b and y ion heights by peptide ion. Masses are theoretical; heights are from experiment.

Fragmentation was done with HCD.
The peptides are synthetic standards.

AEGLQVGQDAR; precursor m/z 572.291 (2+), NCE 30
175.119:6 [y1]
201.087:30 [b2]
246.156:34 [y2]
258.108:53 [b3]
273.635:1 [y5++]
361.183:7 [y3]
371.193:12 [b4]
387.199:5 [y7++]
443.741:1 [y8++]
472.251:1 [y9++]
489.242:6 [y4]
499.251:9 [b5]
536.773:1 [y10++]
546.263:100 [y5]
598.320:6 [b6]
645.331:78 [y6]
655.341:1 [b7]
773.390:73 [y7]
886.474:5 [y8]
898.427:1 [b9]
943.496:42 [y9]

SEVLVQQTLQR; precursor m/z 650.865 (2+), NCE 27
175.119:12 [y1]
217.082:53 [b2]
303.178:12 [y2]
316.150:73 [b3]
387.217:5 [y6++]
416.262:12 [y3]
429.234:43 [b4]
436.751:5 [y7++]
493.293:7 [y8++]
517.309:19 [y4]
528.303:16 [b5]
542.827:16 [y9++]
645.368:33 [y5]
656.361:3 [b6]
773.426:100 [y6]
784.420:2 [b7]
872.495:72 [y7]
885.468:2 [b8]
985.579:47 [y8]
1084.647:12 [y9]
1126.610:1 [b10]

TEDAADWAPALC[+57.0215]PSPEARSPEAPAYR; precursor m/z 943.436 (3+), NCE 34
175.119:15 [y1]
231.098:12 [b2]
346.124:20 [b3]
417.162:8 [b4]
488.199:4 [b5]
506.272:5 [y4]
559.291:5 [y10++]
577.309:15 [y5]
603.226:5 [b6]
672.339:3 [y12++]
764.381:15 [y14++]
789.305:3 [b7]
803.405:4 [y7]
844.396:15 [y15++]
860.342:2 [b8]
890.437:5 [y8]
900.939:7 [y16++]
936.457:5 [y17++]
984.983:100 [y18++]
1020.502:37 [y19++]
1113.542:19 [y20++]
1117.575:3 [y10]
1171.055:10 [y21++]
1206.574:7 [y22++]
1242.092:2 [y23++]
1299.606:3 [y24++]